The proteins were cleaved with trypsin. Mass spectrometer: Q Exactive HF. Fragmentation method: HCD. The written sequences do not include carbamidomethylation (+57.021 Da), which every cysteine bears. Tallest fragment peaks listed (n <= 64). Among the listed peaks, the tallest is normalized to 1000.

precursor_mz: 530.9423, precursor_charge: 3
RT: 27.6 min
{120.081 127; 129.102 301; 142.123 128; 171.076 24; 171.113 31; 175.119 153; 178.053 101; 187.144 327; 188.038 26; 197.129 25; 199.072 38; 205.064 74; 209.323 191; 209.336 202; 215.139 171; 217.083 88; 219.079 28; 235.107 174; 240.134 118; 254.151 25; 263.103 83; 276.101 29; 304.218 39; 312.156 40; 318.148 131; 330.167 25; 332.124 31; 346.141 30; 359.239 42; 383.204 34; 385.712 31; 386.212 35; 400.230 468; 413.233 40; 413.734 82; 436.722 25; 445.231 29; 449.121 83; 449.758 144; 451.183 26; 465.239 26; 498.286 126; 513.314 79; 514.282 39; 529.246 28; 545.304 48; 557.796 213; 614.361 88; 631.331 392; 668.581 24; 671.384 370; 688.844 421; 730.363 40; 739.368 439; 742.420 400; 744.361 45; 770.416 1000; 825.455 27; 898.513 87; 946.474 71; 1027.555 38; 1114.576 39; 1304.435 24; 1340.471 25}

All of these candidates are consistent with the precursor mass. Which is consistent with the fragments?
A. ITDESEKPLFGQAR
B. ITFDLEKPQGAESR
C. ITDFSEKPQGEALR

C: ITDFSEKPQGEALR.

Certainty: high
Interpreted peaks: 120.08 is imm. F | 175.12 is y_1 | 187.14 is a_2 | 197.13 is b_2-H2O | 199.07 is int TD-H2O | 215.14 is b_2 | 217.08 is int TD | 235.11 is int FS | 263.10 is int DF | 312.16 is b_3-H2O | 330.17 is b_3 | 359.24 is y_3 | 385.71 is y_7++ | 449.76 is y_8++ | 451.18 is int TDFS | 514.28 is y_9++ | 545.30 is y_5 | 557.80 is y_10++ | 631.33 is y_11++ | 688.84 is y_12++ | 730.36 is y_13-H2O++ | 739.37 is y_13++ | 770.42 is y_7 | 898.51 is y_8 | 1027.56 is y_9 | 1114.58 is y_10
Probably mixed in: LGM(ox)AGTIPGAR, 2+, precursor 530.28. Ions: 171.11 is b_2 | 318.15 is b_3 | 400.23 is y_4 | 513.31 is y_5 | 614.36 is y_6 | 671.38 is y_7 | 742.42 is y_8 | 946.47 is y_10